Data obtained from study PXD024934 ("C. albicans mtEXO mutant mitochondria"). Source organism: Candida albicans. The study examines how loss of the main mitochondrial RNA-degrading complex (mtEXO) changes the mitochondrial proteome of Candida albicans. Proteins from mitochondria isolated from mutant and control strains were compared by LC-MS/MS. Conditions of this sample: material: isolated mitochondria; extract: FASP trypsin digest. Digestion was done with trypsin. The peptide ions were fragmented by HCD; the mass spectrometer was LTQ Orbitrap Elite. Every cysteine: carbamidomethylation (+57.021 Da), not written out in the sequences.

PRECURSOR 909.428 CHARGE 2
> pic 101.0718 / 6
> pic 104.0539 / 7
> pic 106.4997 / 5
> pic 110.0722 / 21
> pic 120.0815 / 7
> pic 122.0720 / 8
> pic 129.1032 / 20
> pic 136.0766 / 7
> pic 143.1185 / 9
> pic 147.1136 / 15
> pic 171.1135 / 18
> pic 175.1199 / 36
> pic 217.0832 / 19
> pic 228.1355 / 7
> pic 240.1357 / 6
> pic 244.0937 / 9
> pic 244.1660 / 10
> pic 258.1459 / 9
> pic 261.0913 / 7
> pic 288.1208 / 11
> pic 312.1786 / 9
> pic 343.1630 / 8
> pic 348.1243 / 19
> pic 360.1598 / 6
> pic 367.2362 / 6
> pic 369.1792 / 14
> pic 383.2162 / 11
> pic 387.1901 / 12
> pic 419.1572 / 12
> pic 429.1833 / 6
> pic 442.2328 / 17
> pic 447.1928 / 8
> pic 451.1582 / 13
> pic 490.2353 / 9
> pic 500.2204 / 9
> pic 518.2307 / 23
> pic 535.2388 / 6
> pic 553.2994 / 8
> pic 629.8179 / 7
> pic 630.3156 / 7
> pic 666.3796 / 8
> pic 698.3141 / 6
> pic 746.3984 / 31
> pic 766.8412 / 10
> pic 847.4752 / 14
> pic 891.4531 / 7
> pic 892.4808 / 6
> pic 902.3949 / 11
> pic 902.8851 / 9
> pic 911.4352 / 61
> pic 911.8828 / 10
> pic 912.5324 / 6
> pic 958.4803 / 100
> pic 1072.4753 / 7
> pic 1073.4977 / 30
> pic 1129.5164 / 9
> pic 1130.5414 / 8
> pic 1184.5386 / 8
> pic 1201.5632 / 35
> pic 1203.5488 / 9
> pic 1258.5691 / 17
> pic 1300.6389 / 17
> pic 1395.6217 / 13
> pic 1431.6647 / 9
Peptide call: VASEMVQDPDYSIAHR - 90%
Bonds covered: 11 of 15
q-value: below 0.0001
Organism: Candida albicans
Neutral mass: 1816.841 Da
What each peak is: 101.0718 = imm Q, 104.0539 = imm M, 110.0722 = imm H, 136.0766 = imm Y, 143.1185 = a2, 171.1135 = b2, 175.1199 = y1, 217.0832 = internal-SE, 228.1355 = internal-VQ, 240.1357 = b3-H2O, 244.0937 = internal-QD, 258.1459 = b3, 261.0913 = internal-EM, 288.1208 = internal-ASE, 312.1786 = y2, 343.1630 = internal-VQD, 348.1243 = internal-SEM, 360.1598 = internal-EMV, 369.1792 = b4-H2O, 383.2162 = y3, 387.1901 = b4, 447.1928 = internal-SEMV, 490.2353 = a5, 500.2204 = b5-H2O, 518.2307 = b5, 746.3984 = y6, 958.4803 = y8, 1072.4753 = b10, 1073.4977 = y9, 1184.5386 = y10-NH3, 1201.5632 = y10, 1300.6389 = y11, 1431.6647 = y12